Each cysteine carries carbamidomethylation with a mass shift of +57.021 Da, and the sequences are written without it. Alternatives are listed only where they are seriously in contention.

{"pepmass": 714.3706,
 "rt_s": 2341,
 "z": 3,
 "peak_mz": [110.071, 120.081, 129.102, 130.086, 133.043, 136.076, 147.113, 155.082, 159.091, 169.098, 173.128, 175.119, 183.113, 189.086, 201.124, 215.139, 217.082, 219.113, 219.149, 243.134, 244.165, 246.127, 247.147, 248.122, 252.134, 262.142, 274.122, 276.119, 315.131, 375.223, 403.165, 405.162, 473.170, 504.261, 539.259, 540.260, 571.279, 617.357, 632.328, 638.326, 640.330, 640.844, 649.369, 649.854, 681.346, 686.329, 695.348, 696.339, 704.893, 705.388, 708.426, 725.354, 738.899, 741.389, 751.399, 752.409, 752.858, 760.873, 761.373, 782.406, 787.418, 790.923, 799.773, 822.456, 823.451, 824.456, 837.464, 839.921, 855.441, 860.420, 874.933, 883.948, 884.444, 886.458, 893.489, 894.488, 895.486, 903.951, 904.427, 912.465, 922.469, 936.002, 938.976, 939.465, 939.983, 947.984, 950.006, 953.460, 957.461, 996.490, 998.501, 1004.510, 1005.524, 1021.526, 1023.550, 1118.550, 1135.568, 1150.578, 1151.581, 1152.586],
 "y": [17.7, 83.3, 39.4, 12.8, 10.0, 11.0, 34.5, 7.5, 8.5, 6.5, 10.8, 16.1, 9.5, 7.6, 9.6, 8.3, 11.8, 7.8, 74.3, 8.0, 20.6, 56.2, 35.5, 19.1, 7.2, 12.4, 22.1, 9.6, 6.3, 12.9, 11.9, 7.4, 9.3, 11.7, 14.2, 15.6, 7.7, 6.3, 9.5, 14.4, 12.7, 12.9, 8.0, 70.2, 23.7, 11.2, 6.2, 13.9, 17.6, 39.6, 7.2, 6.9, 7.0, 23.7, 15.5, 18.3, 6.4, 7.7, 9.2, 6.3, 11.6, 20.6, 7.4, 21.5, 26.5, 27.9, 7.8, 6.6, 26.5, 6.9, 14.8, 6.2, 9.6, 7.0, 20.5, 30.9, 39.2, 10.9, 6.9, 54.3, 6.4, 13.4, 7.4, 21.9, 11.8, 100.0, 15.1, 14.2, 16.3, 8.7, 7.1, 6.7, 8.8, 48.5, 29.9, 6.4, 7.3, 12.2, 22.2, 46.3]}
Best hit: VFANEVNSHREQIIELDK
Match probability: 99%
PTMs: none; Formula: C93H149N27O31; Mass error: -0.6 ppm; Residues whose order the peaks leave open: N7-S8, H9-I13
Fragment assignments: 110.07 immonium H, 120.08 immonium F, 129.10 y1-H2O, 130.09 y1-NH3, 147.11 y1, 219.15 a2, 247.15 b2, 262.14 y2, 315.13 int ANE, 375.22 y3, 504.26 y4, 617.36 y5, 632.33 y10-NH3++, 640.84 y10++, 681.35 y17+++, 741.39 y12++, 782.41 y13-NH3++, 790.92 y13++, 855.44 y14++, 874.93 b15-H2O++, 883.95 b15++, 884.44 b15++ M+1, 903.95 y15-NH3++, 912.47 y15++, 938.98 y16-H2O++, 939.47 y16-NH3++, 947.98 y16++, 1021.53 y17++

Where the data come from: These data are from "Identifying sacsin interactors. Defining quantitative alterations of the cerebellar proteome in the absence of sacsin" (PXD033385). The study covers Homo sapiens and Mus musculus. Experimental condition: strain: C57BL/6; material: cerebellum; genotype: wild type; extract: whole tissue lysate (8 M urea); method: Orbitrap Exploris 480. Proteins were digested with trypsin. These are HCD spectra.